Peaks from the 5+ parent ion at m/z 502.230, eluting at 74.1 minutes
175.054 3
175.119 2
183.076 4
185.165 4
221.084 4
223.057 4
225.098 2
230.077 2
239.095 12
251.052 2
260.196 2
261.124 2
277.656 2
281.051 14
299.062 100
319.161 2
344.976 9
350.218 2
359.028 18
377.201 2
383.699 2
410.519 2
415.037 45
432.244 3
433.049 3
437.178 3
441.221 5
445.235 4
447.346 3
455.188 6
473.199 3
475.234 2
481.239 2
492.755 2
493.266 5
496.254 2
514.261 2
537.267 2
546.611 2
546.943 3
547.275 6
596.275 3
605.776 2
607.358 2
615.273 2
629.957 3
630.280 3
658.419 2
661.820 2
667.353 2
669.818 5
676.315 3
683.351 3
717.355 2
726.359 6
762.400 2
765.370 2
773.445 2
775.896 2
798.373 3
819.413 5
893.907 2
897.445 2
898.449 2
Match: EAGNTFTC[+45.9877]SVLHEGLHNHHTEK - probable
PTMs: methylthio (MMTS) blocking on C8; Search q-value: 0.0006; Residues whose order the peaks leave open: E1-T5, H12-H16, N17-H18, T20-K22
Marked peaks: 377.201 -> y_3, 514.261 -> y_4, 765.370 -> y_6, 669.818 -> y_11²⁺, 726.359 -> y_12²⁺, 775.896 -> y_13²⁺, 819.413 -> y_14²⁺, 546.611 -> y_14³⁺, 893.907 -> y_15²⁺, 596.275 -> y_15³⁺, 629.957 -> y_16³⁺, 473.199 -> b_5, 496.254 -> y_4-H2O, 717.355 -> y_12-H2O²⁺, 183.076 -> b_2-H2O, 455.188 -> b_5-H2O, 546.943 -> y_14³⁺+i

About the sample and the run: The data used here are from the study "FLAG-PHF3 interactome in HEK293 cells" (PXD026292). The analysed material came from Homo sapiens. Recorded for this sample: strain: HEK293T; material: cells (anti-FLAG immunoprecipitate); time: 48 h after transfection. The digest was prepared with trypsin. MS2 spectra: HCD, acquired on Q Exactive.